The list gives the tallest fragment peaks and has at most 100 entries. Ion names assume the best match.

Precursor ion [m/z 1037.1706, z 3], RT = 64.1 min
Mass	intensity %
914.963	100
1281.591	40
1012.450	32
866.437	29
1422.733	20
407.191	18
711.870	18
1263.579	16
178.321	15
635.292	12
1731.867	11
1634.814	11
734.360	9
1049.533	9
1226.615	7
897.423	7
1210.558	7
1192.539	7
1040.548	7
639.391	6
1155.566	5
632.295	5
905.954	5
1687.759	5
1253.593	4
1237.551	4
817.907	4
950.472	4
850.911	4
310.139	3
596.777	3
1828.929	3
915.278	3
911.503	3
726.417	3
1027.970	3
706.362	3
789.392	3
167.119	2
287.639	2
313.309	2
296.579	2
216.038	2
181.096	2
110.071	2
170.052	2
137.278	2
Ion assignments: [(639.391, "y6"), (726.417, "y7 +S"), (911.503, "y9 +NA"), (1040.548, "y10 +E"), (1155.566, "y11 +D"), (1226.615, "y12 +A"), (1422.733, "y14 +PV"), (711.870, "y14^2"), (1634.814, "y16 +PD"), (817.907, "y16^2"), (1731.867, "y17 +P"), (866.437, "y17^2"), (1828.929, "y18 +P"), (914.963, "y18^2"), (950.472, "y19^2 +A"), (1049.533, "y21^2 +PT"), (635.292, "b6"), (734.360, "b7 +V"), (897.423, "b8 +Y"), (1012.450, "b9 +D"), (1210.558, "b11 +PT"), (1281.591, "b12 +A"), (1687.759, "b16"), (1192.539, "b23^2"), (905.954, "y18-18^2"), (596.777, "b11-18^2"), (1263.579, "b12-18"), (632.295, "b12-18^2"), (706.362, "a7"), (1253.593, "a12"), (310.139, "int(PPD)"), (407.191, "int(PPPD)"), (110.071, "immonium H")]
Rank 1: [Gln->pyro-Glu]-QFPAAHVYDPTAPPPDPVADENASPAARPK [0.99]
Theoretical neutral mass: 3108.4941 Da
Error: -1.3 ppm
Explained intensity: 90%
Backbone bonds with an ion: 15 of 29
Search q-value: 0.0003
Protein match: Condensin complex subunit 2 (FGENESH: predicted gene_15.215, A0A0K3CQ07)
Organism: Rhodotorula toruloides
Precursor neutral mass: 3108.490 Da
Order taken from the database: Q1-H6, P10-T11, P15-D16, P17-V18, N22-A23, P25-K30

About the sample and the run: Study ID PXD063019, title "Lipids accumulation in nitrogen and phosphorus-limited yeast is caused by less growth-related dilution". Species listed for the study: Yarrowia lipolytica and Rhodotorula toruloides. Conditions of this sample: strain: IFO0880; material: cells; method: label-free data-dependent acquisition, Orbitrap Fusion Lumos. Proteolysis was carried out with trypsin. Tandem mass spectra were obtained by HCD.